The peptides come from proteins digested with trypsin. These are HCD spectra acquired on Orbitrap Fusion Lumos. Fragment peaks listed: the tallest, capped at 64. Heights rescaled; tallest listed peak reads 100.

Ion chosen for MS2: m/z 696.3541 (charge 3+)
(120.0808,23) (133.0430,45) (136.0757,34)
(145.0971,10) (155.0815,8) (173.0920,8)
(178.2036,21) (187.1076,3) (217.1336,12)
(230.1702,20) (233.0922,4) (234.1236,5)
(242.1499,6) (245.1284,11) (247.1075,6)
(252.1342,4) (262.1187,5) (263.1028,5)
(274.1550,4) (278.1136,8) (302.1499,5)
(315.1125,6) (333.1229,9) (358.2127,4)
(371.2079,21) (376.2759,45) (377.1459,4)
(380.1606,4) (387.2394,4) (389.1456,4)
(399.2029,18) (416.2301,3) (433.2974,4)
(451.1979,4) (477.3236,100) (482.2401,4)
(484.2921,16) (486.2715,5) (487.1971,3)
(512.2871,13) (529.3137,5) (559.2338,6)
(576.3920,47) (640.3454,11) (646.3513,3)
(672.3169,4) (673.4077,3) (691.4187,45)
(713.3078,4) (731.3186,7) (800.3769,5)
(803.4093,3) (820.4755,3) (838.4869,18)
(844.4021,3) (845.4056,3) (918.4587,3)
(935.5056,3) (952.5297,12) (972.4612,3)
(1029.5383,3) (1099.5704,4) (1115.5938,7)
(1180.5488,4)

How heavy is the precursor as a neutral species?
2086.040 Da. Working: subtract the proton mass 1.00728 from the m/z, then multiply by 3.

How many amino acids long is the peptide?
Residue count: 16.

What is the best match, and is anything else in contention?
TAC[Carbamidomethyl]PGPFLQYNFDVTK[TMT6plex]
Match confidence: secure, 99%

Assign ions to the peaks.
120.0808: imm F; 133.0430: imm C(cam); 136.0757: imm Y; 145.0971: a2; 155.0815: b2-H2O; 173.0920: b2; 217.1336: internal PF-CO; 230.1702: cleaved tag; 234.1236: internal NF-CO; 242.1499: internal LQ; 245.1284: internal PF; 252.1342: internal PGP; 262.1187: internal NF; 263.1028: internal FD; 278.1136: internal YN; 302.1499: internal GPF; 315.1125: b3-H2O; 333.1229: b3; 358.2127: internal PFL; 376.2759: y1; 377.1459: internal NFD; 399.2029: internal PGPF; 477.3236: y2; 486.2715: internal PFLQ; 487.1971: b5; 512.2871: internal PGPFL; 576.3920: y3; 640.3454: internal PGPFLQ; 673.4077: y4-H2O; 691.4187: y4; 713.3078: b7-H2O; 731.3186: b7; 820.4755: y5-H2O; 838.4869: y5; 844.4021: b8; 935.5056: y6-NH3; 952.5297: y6; 972.4612: b9; 1115.5938: y7